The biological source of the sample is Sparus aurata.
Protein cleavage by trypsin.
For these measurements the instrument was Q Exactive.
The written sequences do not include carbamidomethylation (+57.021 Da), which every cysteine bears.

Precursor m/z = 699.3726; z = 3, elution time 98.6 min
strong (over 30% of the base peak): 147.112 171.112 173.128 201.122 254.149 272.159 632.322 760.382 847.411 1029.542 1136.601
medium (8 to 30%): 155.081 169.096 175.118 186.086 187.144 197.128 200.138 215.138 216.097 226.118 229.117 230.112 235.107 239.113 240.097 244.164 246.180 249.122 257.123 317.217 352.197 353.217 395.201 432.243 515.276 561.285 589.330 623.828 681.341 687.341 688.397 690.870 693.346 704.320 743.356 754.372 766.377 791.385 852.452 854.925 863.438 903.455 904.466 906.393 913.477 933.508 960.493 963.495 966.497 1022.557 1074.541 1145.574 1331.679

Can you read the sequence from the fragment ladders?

The neutral mass is 2095.096 Da for the 3+ precursor at m/z 699.3726.

y series, read from the C-terminus, starting from water plus a proton (19.018):
y1 147.112: +128.094 = K
y2 246.180: +99.068 = V
y3 317.217: +71.037 = A
y4 432.243: +115.026 = D
y5 561.285: +129.042 = E
y6 632.322: +71.037 = A
y7 760.382: +128.060 = Q
y8 847.411: +87.029 = S
y9 960.493: +113.082 = L/I
y10 1074.541: +114.048 = N
y11 1145.574: +71.033 = A
y13 1331.679: +186.105 = a gap that could be S + V
What remains between the final y ion and the whole peptide (MH+)? 764.42 = a gap that this step does not resolve

Starting from a proton (1.007), the b series reads from the N-terminus:
b2 171.112: +170.105 = a gap that could be A + V, or G + L/I
b3 272.159: +101.047 = T
b? 852.452: +580.293 = a gap that this step does not resolve
b? 1022.557: +170.105 = a gap that could be A + V, or G + L/I
b? 1136.601: +114.044 = N

Given the precursor mass, the b ion at 272.159 and the y ion at 1331.679 break bonds that are 493.27 apart: a gap that this step does not resolve
Given the precursor mass, the b ion at 852.452 and the y ion at 1331.679 break bonds that are 87.02 apart: S
Given the precursor mass, the b ion at 852.452 and the y ion at 1145.574 break bonds that are 99.08 apart: V

What the steps support is [170.105]T[493.27]SVANLSQAEDAVK; they leave the rest open. L is written for L/I.

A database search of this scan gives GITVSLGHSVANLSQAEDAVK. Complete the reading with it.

- GI: calculated 170.106, observed 170.105
- VSLGH: calculated 493.265, observed 493.27
Whole peptide: calculated 2095.091 Da, measured 2095.096.

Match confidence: very high, 99%
Fragment annotation: 847.411 y8; 201.122 TV internal; 171.112 b2; 147.112 y1; 632.322 y6; 173.128 TV-CO internal; 254.149 b3-H2O; 272.159 b3; 1136.601 b12; 760.382 y7; 852.452 b9; 215.138 IT internal; 1022.557 b11; 904.466 y18-NH3²⁺; 244.164 a3; 863.438 y17²⁺; 1145.574 y11; 432.243 y4; 963.495 y19²⁺; 743.356 y7-NH3; 317.217 y3; 353.217 b4-H2O; 197.128 IT-H2O internal; 960.493 y9; 966.497 b20-H2O²⁺; 1074.541 y10; 933.508 b10-H2O; 1331.679 y13; 187.144 IT-CO internal; 186.086 AN internal; 754.372 y15-H2O²⁺; 395.201 SLGH internal; 216.097 SQ internal; 561.285 y5; 854.925 y17-NH3²⁺; 246.180 y2